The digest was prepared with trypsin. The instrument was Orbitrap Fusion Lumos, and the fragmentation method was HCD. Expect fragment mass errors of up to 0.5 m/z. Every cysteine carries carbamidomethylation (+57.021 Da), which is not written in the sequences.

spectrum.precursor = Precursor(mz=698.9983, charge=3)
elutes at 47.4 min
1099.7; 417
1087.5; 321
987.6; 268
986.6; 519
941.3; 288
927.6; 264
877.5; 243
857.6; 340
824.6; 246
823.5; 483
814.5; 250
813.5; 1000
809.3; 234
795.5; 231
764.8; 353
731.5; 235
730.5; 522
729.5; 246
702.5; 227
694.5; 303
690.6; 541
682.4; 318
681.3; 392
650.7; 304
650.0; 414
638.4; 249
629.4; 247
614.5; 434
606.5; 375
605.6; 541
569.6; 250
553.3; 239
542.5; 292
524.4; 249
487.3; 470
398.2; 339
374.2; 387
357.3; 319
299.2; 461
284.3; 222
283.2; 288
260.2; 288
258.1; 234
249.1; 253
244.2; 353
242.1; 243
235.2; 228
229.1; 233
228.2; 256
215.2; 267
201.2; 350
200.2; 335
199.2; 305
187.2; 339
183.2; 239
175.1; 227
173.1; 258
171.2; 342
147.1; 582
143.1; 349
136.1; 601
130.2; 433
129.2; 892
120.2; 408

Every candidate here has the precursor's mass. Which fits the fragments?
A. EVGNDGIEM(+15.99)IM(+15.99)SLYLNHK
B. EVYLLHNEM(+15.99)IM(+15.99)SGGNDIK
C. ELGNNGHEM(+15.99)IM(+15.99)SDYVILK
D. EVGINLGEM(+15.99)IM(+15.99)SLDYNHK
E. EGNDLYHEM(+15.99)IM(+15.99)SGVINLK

It is E, EGNDLYHEM(+15.99)IM(+15.99)SGVINLK. How many b and y ions does each candidate match? 6 for A, 7 for B, 6 for C, 5 for D and 12 for E.

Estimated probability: 0.99
Assigned peaks:
  129.2 y1-H2O
  136.1 imm. Y
  147.1 y1
  187.2 b2
  242.1 y2-H2O
  260.2 y2
  283.2 b3-H2O
  374.2 y3
  487.3 y4
  553.3 b9^2+
  569.6 y10^2+
  702.5 y12^2+
  730.5 y7
  731.5 y7 isotope
  877.5 y8
  941.3 b8-NH3